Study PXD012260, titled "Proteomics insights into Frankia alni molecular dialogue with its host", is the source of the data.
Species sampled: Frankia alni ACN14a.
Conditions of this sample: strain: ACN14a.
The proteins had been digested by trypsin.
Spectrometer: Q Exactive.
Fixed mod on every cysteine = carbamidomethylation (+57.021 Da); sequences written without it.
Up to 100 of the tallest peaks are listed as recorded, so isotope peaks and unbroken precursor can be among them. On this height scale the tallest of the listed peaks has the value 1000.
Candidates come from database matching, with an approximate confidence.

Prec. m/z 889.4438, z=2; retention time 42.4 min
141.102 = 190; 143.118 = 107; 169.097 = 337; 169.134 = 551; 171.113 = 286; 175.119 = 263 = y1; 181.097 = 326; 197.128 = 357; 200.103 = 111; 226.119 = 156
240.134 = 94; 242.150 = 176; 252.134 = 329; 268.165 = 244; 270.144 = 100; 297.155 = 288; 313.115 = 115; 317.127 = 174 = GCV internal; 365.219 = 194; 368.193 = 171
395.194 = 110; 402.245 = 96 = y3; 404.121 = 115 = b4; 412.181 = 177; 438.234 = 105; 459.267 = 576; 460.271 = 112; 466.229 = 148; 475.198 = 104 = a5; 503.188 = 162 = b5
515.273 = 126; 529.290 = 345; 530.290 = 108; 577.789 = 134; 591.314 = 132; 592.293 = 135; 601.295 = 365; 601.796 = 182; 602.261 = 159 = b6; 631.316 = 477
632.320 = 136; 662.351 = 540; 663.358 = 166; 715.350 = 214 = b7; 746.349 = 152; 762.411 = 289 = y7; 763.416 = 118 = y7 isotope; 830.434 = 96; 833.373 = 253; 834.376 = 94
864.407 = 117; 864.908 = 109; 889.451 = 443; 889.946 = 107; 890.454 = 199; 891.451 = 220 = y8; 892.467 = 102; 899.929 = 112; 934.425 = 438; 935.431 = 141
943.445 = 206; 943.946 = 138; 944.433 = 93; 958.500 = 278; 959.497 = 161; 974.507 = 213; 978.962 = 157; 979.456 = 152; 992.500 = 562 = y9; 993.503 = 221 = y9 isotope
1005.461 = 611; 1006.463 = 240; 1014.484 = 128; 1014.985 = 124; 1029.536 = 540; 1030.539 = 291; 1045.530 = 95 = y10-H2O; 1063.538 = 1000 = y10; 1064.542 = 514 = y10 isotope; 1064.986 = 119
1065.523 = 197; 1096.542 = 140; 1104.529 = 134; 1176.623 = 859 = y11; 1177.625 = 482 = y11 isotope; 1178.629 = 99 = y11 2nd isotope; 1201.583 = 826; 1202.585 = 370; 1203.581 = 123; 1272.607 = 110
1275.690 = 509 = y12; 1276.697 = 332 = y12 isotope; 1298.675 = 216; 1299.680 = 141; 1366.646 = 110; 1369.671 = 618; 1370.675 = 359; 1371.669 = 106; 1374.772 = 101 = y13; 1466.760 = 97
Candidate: ADGCVVIATESSSVNLR
Match probability: 99%
Lower-ranked matches: n/a
Mods: only the fixed ones
Chemical formula: C72H124N22O28S
Calculated monoisotopic mass: 1776.8676 Da
Precursor mass error: +3.1 ppm
Explained intensity: 28%
Bond coverage: 9 of 16
Protein's organism: Frankia alni
Measured neutral mass: 1776.873 Da
Residues whose order the peaks leave open: A1-C4, S11-V14, N15-L16
Looks chimeric with: APEPAPVPAQAPTAPAPVATSNGDGGIGR (3+), giving b2 169.10, b4 395.19, y5 459.27, b5 466.23, y7 631.32, b7 662.35, b10 958.50, b11 1029.54, b14 1298.68, b16 1466.76